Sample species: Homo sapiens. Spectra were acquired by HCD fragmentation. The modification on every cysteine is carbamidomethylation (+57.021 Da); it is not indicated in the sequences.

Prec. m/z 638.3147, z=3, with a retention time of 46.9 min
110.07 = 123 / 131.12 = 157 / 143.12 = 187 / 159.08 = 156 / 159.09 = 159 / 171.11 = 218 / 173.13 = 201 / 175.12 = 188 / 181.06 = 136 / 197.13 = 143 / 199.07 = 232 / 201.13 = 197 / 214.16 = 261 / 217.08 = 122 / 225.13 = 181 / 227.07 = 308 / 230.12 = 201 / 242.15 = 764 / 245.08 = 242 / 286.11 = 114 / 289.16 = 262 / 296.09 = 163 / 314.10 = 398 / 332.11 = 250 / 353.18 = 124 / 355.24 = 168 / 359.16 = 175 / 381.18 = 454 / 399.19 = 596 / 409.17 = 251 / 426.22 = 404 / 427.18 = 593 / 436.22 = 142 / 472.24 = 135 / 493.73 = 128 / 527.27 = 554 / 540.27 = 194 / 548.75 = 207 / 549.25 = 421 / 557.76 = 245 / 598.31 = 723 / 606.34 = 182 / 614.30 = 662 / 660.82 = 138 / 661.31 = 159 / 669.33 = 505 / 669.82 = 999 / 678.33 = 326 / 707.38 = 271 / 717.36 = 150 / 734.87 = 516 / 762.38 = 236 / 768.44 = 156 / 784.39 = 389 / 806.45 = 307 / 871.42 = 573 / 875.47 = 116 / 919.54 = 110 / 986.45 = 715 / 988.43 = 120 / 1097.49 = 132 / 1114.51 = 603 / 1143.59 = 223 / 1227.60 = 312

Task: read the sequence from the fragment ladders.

The precursor appears at m/z 638.3147 with charge 3+; its neutral mass is 1911.922 Da.

y series, C-terminal residue first, counted from water plus a proton (19.018):
y1 175.12: +156.10 = R
y2 289.16: +114.04 = N
y3 426.22: +137.06 = H
y4 527.27: +101.05 = T
y5 598.31: +71.04 = A
y6 784.39: +186.08 = W
y7 871.42: +87.03 = S
y8 986.45: +115.03 = D
y9 1114.51: +128.06 = Q
y10 1227.60: +113.09 = L/I
From the final y ion to the whole peptide (MH+): 685.33 = a gap that this step does not resolve

b series, read from the N-terminus, starting from a proton (1.007):
b2 245.08: +244.07 = perhaps D + E, or M(+15.99) + P (order unknown)
b3 332.11: +87.03 = S

From b 332.11, y 1227.60 and the neutral mass: 354.23 = a gap that this step does not resolve

Putting the steps together: <244.07>S<354.23>LQDSWATHNR. This is not a full sequence. Any L could be I.

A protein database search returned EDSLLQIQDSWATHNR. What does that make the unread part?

244.07: ED, 244.070 by calculation
354.23: LLQ, 354.227 by calculation
The peptide's calculated mass is 1911.908 Da.

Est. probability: 0.99
What each peak is:
ion	m/z
imm H	110.07
imm W	159.09
int. SL-CO	173.13
y1	175.12
int. SL	201.13
int. LQ-CO	214.16
a2	217.08
b2-H2O	227.07
int. LQ	242.15
b2	245.08
y2	289.16
b3-H2O	314.10
b3	332.11
int. LLQ	355.24
y3	426.22
b4-H2O	427.18
y7^2	436.22
y8^2	493.73
y4	527.27
b5-H2O	540.27
y9-H2O^2	548.75
y9-NH3^2	549.25
y9^2	557.76
y5	598.31
y10^2	614.30
y11-H2O^2	669.33
y11-NH3^2	669.82
y11^2	678.33
y12^2	734.87
y6	784.39
y7	871.42
y8	986.45
y9-NH3	1097.49
y9	1114.51
y10	1227.60